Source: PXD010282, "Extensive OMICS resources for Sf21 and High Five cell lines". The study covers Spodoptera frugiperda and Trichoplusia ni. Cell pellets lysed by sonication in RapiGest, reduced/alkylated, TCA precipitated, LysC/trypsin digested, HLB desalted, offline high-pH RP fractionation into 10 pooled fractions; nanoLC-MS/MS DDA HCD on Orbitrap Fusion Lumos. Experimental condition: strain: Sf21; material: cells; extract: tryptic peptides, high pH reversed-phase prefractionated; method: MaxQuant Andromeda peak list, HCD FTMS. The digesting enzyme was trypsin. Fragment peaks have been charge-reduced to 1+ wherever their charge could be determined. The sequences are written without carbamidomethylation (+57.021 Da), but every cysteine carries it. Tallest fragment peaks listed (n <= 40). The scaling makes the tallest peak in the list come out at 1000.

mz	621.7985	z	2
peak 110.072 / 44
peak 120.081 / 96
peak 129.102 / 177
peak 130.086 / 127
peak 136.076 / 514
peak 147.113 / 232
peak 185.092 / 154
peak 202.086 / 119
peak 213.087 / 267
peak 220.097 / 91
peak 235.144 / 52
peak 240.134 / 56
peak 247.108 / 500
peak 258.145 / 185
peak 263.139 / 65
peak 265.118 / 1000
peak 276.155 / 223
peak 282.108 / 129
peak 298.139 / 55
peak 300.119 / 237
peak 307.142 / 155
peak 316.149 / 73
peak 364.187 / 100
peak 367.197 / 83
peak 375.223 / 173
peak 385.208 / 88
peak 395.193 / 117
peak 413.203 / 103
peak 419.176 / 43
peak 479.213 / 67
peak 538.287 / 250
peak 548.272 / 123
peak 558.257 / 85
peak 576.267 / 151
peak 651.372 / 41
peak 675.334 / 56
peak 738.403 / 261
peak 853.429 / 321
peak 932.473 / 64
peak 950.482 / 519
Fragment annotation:
y1: 147.113
y2: 276.155
y3: 375.223
y4: 538.287
y5: 651.372
y6: 738.403
y7: 853.429
y8: 950.482
y1-H2O: 129.102
y1-NH3: 130.086
y2-H2O: 258.145
y8-H2O: 932.473
y9-H2O^2: 548.272
a2: 265.118
int PD-CO: 185.092
int PD: 213.087
int YV-CO: 235.144
int YV: 263.139
int PDS-H2O: 282.108
int DSI-H2O: 298.139
int PDS: 300.119
int DSI: 316.149
int SIY: 364.187
int PDSI: 413.203
int DSIY: 479.213
int PDSIY: 576.267
int PDSIYV: 675.334
imm. Y: 136.076
Match: EYPDSIYVEK
Certainty: firm
Calculated monoisotopic mass: 1241.5816 Da; Precursor mass error: +0.7 ppm; Bonds covered: 8 of 9; Neutral mass: 1241.582 Da; Order not fixed by the main ion series: E1-Y2